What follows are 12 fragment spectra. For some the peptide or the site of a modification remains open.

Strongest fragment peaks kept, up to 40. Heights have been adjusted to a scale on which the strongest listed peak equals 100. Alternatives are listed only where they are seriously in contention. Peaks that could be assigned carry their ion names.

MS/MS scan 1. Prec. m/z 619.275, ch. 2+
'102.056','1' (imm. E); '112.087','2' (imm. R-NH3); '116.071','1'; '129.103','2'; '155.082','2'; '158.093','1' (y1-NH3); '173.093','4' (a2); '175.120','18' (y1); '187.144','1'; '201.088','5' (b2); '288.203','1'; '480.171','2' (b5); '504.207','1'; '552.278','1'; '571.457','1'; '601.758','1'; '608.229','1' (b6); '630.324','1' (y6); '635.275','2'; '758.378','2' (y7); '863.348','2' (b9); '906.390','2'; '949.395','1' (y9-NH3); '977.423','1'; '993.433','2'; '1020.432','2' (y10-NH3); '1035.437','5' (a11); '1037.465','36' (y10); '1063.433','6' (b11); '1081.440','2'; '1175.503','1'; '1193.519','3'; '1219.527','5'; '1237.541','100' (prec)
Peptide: AEAGEQPGTAER + a sodium ion in place of a proton (+21.982 Da) (site open)
P(correct): 0.40

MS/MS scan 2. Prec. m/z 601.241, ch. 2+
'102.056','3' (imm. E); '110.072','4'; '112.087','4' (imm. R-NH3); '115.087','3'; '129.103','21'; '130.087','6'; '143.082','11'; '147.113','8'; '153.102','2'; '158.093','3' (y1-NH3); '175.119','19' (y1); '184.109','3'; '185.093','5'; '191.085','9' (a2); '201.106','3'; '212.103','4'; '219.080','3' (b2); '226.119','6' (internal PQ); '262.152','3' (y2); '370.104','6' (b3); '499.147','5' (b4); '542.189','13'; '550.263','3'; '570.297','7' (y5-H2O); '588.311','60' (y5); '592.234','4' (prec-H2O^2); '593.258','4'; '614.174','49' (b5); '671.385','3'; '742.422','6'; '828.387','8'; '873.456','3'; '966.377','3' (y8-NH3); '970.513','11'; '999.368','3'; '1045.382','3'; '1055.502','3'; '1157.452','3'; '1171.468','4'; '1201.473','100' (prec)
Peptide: SMEEDPQTSR + a sodium ion in place of a proton (+21.982 Da) (site open)
P(correct): 0.90
Species: Homo sapiens

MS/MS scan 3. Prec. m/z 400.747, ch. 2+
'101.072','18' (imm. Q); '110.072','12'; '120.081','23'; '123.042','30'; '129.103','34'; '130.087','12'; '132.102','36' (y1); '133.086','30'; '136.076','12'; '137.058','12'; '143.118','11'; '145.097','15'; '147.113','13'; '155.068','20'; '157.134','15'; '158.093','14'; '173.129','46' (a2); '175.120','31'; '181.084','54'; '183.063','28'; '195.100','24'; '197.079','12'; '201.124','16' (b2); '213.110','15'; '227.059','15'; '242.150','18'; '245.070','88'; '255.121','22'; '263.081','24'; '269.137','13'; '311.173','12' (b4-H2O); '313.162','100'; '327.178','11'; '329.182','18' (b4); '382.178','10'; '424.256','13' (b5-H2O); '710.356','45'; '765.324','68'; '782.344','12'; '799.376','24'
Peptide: TVGALQVL
P(correct): 0.50

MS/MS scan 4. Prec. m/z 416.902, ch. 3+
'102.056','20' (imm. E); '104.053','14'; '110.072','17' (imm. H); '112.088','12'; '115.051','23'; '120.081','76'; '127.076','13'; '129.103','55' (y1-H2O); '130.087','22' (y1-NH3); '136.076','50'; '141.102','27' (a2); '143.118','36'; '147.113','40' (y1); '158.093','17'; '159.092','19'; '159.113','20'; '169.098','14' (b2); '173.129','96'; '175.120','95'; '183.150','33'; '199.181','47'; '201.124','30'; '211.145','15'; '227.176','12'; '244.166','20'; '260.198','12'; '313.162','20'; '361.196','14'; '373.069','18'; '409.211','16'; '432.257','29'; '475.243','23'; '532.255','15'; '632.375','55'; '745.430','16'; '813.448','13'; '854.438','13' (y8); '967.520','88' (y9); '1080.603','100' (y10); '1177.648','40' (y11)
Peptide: APIIPHSGSIEK
P(correct): 0.40
Close rivals: APILIATDVASR plus a sodium ion in place of a proton (+21.982 Da), site not determined [0.20]

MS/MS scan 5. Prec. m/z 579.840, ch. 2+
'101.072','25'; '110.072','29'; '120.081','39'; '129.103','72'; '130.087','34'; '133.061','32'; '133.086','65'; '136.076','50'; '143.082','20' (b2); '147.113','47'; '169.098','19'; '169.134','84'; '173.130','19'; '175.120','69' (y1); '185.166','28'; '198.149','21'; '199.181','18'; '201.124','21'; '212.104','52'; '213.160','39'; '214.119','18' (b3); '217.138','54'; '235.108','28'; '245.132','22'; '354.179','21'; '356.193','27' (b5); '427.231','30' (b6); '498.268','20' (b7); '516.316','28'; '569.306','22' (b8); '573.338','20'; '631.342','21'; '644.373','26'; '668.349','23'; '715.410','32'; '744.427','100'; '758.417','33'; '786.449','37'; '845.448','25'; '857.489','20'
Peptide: AAAAAAAAAVSRR picked at isotope +2
P(correct): 0.70

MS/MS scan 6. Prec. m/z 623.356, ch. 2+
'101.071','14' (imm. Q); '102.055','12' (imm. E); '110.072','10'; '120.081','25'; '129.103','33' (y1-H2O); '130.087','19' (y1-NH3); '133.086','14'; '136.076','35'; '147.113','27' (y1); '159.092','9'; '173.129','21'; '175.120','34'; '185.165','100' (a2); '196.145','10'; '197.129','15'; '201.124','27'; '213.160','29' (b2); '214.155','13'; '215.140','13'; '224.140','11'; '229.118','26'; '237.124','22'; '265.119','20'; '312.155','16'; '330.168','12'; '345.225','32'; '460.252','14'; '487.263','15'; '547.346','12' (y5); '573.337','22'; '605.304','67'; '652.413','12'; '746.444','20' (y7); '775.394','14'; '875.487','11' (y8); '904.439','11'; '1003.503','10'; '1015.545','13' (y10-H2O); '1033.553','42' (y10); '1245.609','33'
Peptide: VLGTEAQSSLLK
P(correct): 0.90
Modified residues: none; Cleavages seen: 5 of 11; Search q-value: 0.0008; Species: Homo sapiens

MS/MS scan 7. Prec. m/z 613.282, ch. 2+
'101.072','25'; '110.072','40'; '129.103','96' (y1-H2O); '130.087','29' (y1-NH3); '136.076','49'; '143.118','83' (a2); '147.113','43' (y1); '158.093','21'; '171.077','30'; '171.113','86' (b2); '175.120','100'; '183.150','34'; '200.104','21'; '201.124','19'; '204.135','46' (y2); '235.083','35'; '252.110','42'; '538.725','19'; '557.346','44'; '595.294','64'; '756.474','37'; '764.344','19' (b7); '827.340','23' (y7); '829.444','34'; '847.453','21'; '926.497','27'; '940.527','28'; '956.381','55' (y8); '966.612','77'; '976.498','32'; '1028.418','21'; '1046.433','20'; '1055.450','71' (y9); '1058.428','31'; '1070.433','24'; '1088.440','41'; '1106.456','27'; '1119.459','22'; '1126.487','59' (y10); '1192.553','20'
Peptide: VAVEEVDEEGK with a sodium ion in place of a proton (+21.982 Da) (unlocalised)
P(correct): 0.90
Species: Homo sapiens

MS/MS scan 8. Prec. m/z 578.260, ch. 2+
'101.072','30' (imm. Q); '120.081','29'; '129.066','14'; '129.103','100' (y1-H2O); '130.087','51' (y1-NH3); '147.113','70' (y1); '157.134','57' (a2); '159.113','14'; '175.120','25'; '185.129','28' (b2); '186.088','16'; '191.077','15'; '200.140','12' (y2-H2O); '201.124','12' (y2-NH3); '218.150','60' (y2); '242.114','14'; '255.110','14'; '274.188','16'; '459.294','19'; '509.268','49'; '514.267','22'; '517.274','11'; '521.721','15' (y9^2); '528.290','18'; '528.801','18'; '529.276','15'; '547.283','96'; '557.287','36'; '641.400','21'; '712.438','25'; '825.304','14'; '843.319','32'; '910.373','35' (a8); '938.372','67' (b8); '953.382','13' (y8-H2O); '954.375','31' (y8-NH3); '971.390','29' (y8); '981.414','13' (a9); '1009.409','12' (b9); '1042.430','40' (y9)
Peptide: LAQEEESEAK plus a sodium ion in place of a proton (+21.982 Da), site not determined
P(correct): 0.90
Species: Homo sapiens

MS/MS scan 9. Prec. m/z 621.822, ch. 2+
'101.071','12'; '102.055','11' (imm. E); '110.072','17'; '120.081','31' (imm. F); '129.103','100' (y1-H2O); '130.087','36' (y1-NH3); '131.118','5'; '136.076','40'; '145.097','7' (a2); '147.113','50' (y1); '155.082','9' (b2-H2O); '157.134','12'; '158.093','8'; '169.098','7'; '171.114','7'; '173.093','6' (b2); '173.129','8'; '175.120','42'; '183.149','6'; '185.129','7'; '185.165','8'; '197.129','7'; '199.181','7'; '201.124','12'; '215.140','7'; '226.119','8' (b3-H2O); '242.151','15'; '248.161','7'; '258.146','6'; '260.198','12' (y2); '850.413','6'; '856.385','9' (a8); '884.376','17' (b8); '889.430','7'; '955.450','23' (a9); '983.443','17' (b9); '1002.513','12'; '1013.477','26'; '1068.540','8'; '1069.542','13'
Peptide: TAAENEFVVLK + a sodium ion in place of a proton (+21.982 Da) (site open)
P(correct): 0.40

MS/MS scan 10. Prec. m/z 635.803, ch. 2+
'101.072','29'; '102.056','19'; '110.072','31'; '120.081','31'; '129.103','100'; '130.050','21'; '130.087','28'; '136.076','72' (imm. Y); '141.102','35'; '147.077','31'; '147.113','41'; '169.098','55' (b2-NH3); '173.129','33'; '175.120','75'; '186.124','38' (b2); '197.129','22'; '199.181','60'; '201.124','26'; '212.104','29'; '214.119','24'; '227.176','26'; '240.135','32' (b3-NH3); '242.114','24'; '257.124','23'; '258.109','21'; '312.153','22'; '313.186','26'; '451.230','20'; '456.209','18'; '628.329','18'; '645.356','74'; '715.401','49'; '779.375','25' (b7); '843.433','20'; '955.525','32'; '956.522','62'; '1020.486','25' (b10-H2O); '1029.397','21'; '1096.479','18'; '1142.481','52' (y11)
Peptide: KGADIMYTGTVD
P(correct): 0.50

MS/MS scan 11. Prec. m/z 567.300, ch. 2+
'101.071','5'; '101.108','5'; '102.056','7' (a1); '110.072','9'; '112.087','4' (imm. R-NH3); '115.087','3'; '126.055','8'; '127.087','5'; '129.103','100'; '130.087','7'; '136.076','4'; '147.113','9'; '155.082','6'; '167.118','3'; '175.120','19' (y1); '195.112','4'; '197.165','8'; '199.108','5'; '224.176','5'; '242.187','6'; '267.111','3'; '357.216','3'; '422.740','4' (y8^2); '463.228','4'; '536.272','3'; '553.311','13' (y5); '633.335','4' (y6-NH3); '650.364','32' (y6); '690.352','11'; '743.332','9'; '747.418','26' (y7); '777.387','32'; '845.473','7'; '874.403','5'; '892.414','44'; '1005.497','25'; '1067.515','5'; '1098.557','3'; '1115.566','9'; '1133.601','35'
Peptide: EGTPPPPPPSR picked at isotope +2
P(correct): 0.90
Modified residues: none; Cleavages seen: 5 of 10; Species: Homo sapiens

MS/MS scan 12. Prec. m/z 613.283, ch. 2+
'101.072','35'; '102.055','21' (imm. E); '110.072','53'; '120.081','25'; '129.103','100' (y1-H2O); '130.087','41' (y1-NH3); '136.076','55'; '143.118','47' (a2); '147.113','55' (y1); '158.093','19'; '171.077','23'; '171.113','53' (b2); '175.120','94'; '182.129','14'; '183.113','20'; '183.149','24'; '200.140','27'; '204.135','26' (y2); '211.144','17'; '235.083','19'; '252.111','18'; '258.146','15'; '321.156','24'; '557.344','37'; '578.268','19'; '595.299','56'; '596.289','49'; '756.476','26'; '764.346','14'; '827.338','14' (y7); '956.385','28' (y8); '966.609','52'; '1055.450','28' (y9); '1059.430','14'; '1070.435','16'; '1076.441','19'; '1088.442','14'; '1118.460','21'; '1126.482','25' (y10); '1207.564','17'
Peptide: VAVEEVDEEGK plus a sodium ion in place of a proton (+21.982 Da), site not determined
P(correct): 0.90
Species: Homo sapiens

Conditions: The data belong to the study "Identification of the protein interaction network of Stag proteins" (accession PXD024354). The biological material was derived from Homo sapiens. Chromatin fractionation, SA1 or IgG immunoprecipitation, short SDS-PAGE run, in-gel TCEP reduction, chloroacetamide alkylation, trypsin digestion; nanoLC C18 60 min gradient on Q Exactive Plus, DDA top10 HCD, MaxQuant LFQ and MSstats. The proteins underwent trypsin digestion. Note that fragments of known charge are reported as if singly charged.